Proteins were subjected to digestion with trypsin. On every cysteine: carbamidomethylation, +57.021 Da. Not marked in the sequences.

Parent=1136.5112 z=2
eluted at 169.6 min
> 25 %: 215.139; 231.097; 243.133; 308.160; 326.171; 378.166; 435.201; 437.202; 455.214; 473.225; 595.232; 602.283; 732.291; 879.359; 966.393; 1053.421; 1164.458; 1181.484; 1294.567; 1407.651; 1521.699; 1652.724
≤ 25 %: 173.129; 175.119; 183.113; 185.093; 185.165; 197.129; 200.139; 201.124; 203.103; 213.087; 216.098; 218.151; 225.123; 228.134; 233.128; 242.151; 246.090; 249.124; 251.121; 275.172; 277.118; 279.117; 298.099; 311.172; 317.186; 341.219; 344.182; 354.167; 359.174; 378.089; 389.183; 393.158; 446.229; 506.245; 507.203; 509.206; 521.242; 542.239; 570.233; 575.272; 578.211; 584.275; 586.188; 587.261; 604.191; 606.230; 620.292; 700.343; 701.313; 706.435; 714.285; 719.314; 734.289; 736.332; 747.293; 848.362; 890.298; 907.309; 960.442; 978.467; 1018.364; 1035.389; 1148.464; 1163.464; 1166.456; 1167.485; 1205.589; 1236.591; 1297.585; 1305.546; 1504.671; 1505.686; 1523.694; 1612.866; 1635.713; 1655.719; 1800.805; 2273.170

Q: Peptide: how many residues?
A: It has 19 residues.

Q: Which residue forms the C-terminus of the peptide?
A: Lysine, written K.

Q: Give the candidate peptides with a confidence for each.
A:
1) EITEFMNLIQSSFHCCGAK 99%

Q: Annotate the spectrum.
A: {"200.139": "y2-H2O", "201.124": "y2-NH3", "203.103": "int. TE-CO", "213.087": "int. TE-H2O", "215.139": "a2", "216.098": "int. QS", "218.151": "y2", "225.123": "b2-H2O", "228.134": "int. NL", "231.097": "int. TE", "242.151": "int. IQ", "243.133": "b2", "246.090": "int. MN", "249.124": "int. EF-CO", "251.121": "int. FM-CO", "275.172": "y3", "277.118": "int. EF", "279.117": "int. FM", "298.099": "int. HC", "326.171": "b3-H2O", "341.219": "int. NLI", "344.182": "b3", "359.174": "int. MNL", "378.089": "int. CCG", "378.166": "int. TEF", "393.158": "int. FMN", "435.201": "y4", "455.214": "b4-H2O", "473.225": "b4", "506.245": "int. FMNL", "509.206": "int. TEFM", "578.211": "y5-NH3", "595.232": "y5", "602.283": "b5-H2O", "620.292": "b5", "732.291": "y6", "879.359": "y7", "960.442": "b8-H2O", "966.393": "y8", "978.467": "b8", "1053.421": "y9", "1163.464": "y10-H2O", "1164.458": "y10-NH3", "1181.484": "y10", "1294.567": "y11", "1407.651": "y12", "1504.671": "y13-NH3", "1505.686": "y13-NH3 M+1", "1521.699": "y13", "1635.713": "y14-NH3", "1652.724": "y14"}

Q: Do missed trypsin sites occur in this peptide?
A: No missed cleavages.

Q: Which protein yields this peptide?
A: 23 kDa integral membrane protein (P19331), residues 130 to 148; the same sequence is also encoded elsewhere (other genes: 1).